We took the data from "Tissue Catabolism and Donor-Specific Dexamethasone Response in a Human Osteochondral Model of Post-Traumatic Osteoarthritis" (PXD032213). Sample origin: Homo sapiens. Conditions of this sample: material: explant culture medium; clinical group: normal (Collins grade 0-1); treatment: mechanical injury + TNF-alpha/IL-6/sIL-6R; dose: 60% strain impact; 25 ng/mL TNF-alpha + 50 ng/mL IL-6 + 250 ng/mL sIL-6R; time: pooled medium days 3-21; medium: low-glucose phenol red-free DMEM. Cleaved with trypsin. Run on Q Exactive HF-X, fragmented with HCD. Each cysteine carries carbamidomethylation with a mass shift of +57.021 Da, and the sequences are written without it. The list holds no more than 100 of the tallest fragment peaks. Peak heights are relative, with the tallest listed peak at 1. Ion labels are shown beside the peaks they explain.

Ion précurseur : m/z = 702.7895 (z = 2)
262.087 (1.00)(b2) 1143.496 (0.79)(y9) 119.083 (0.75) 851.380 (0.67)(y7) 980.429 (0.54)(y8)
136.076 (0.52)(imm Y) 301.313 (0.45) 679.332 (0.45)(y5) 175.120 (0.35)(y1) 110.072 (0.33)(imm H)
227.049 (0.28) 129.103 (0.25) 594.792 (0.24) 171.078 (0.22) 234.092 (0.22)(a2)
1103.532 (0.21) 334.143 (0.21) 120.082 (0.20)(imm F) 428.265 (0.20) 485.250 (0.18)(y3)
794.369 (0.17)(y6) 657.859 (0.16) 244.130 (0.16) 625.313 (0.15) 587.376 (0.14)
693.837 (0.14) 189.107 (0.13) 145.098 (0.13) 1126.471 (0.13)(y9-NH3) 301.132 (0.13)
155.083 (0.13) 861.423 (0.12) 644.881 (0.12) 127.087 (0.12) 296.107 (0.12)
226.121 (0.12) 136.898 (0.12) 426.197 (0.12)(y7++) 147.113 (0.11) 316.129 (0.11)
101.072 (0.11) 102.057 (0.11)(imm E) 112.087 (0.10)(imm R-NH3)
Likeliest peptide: TCYEGN[Deamidated]GHFYR
Match confidence: 0.99
Modifications: deamidation on N6; Intensity explained: 53%; Backbone bonds with an ion: 7 of 10; From protein: Urokinase-type plasminogen activator (PLAU, P00749); Residues: 69-79